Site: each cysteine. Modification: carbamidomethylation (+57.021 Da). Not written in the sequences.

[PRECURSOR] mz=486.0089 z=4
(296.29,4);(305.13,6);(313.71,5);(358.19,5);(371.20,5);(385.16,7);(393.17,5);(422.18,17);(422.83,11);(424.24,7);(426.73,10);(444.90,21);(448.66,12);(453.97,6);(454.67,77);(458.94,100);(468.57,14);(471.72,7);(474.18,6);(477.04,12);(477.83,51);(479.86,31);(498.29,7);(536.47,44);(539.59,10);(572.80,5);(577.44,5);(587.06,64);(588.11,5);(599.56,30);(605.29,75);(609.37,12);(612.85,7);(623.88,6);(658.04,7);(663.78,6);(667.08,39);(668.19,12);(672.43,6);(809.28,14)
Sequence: KPVVGQCTIDHLDRFR, very high
Elemental formula: C84H137N27O24S | Monoisotopic mass: 1940.0050 Da | Precursor error: +0.7 ppm | Backbone bonds with an ion: 8 of 15 | Source protein: Myoferlin (Myof, Q69ZN7) | Observed mass: 1940.006 Da
Fragment ions: 385.16 b7²⁺ | 422.18 y6²⁺ | 424.24 b4 | 426.73 b8-H2O²⁺ | 479.86 y7²⁺ | 536.47 y8²⁺ | 539.59 y13³⁺ | 587.06 y9²⁺ | 605.29 y15³⁺ | 609.37 b6 | 667.08 y10²⁺ | 809.28 y13²⁺

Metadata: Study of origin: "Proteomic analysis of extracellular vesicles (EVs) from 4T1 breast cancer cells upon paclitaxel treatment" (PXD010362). Biological source: Mus musculus. The sample: strain: 4T1; material: extracellular vesicles; treatment: vehicle (cremophor); time: 72 h; medium: EV-depleted medium with 5% FBS. MS used: LTQ Orbitrap Elite. Expect fragment mass errors of up to 0.5 m/z.